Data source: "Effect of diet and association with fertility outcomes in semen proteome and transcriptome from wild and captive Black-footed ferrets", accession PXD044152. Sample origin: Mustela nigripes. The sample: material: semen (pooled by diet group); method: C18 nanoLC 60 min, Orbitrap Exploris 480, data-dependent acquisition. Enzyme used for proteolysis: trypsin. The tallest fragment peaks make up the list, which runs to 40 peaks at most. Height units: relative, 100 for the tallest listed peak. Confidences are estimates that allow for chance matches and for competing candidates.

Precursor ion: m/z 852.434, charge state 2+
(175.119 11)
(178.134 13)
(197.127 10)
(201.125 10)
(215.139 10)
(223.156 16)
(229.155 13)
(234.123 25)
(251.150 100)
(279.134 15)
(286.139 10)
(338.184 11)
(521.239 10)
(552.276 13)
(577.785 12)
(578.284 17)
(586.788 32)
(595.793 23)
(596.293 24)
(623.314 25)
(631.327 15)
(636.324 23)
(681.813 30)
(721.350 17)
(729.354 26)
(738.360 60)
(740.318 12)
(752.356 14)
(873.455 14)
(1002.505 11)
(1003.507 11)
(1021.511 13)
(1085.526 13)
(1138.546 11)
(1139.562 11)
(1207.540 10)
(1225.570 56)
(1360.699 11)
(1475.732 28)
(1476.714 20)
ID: LHSGIDLHETSVADLP
Assignment confidence: 0.99
Could also be: -
Mods: none; Matched intensity: 58%; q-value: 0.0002; Precursor neutral mass: 1702.853 Da; Residues whose order the peaks leave open: L1-H2, G4-D6, L7-H8, V12-A13, L15-P16
Identified fragments:
- a2, 223.156
- y2, 229.155
- b2, 251.150
- int. GID, 286.139
- b3, 338.184
- b10++, 552.276
- b11-H2O++, 586.788
- b11++, 595.793
- b11++ M+1, 596.293
- b6, 623.314
- b12-H2O++, 636.324
- b14-H2O++, 729.354
- b14++, 738.360
- b8, 873.455
- b9, 1002.505
- b9 M+1, 1003.507
- b10-H2O, 1085.526
- b13, 1360.699
- b14, 1475.732